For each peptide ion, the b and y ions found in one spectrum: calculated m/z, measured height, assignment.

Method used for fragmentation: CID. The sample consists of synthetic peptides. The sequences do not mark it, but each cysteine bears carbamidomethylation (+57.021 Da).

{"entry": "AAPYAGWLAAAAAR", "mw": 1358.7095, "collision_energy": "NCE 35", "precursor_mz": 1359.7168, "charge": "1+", "MZ": [901.457, 830.420, 972.494, 1043.531, 1217.643, 717.336, 1114.568, 886.489, 957.526, 1185.605, 829.468, 1288.680, 643.389, 531.256, 530.305, 474.235, 1120.590, 459.267, 403.198, 388.230], "intensity": [100, 89, 82, 59, 51, 44, 35, 28, 26, 15, 14, 14, 13, 13, 10, 8, 6, 5, 3, 2], "label": ["b9", "b8", "b10", "b11", "y12", "b7", "b12", "y9", "y10", "b13", "y8", "y13", "y7", "b6", "y6", "b5", "y11", "y5", "b4", "y4"]}

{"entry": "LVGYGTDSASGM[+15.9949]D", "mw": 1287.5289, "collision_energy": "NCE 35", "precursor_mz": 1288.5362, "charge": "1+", "MZ": [1076.384, 856.299, 1155.499, 1019.362, 864.410, 706.341, 951.442, 583.203, 698.230, 1008.463, 1175.452, 799.277, 793.373, 496.171, 425.134, 591.314, 433.245, 490.266], "intensity": [100, 20, 18, 14, 13, 10, 9, 6, 5, 5, 4, 4, 3, 2, 2, 1, 1, 1], "label": ["y11", "y9", "b12", "y10", "b9", "b7", "b10", "y6", "y7", "b11", "y12", "y8", "b8", "y5", "y4", "b6", "b4", "b5"]}

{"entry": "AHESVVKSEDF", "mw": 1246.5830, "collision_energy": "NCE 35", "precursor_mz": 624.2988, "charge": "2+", "MZ": [541.759, 1039.494, 910.452, 724.351, 209.103, 588.780, 338.146, 524.246, 281.113, 823.420, 751.410, 967.484, 484.246, 497.188, 425.178, 1082.511, 838.442, 419.725, 410.156, 376.208, 313.145, 312.161, 1176.553, 520.251, 625.283, 455.729], "intensity": [100, 82, 63, 51, 50, 46, 39, 39, 15, 14, 13, 13, 12, 8, 8, 5, 3, 2, 1, 1, 1, 1, 1, 1, 1, 1], "label": ["b10(2+)", "y9", "y8", "y6", "b2", "y10(2+)", "b3", "b5", "y2", "y7", "b7", "b9", "b9(2+)", "y4", "b4", "b10", "b8", "b8(2+)", "y3", "b7(2+)", "y5(2+)", "b6(2+)", "y10", "y9(2+)", "y5", "y8(2+)"]}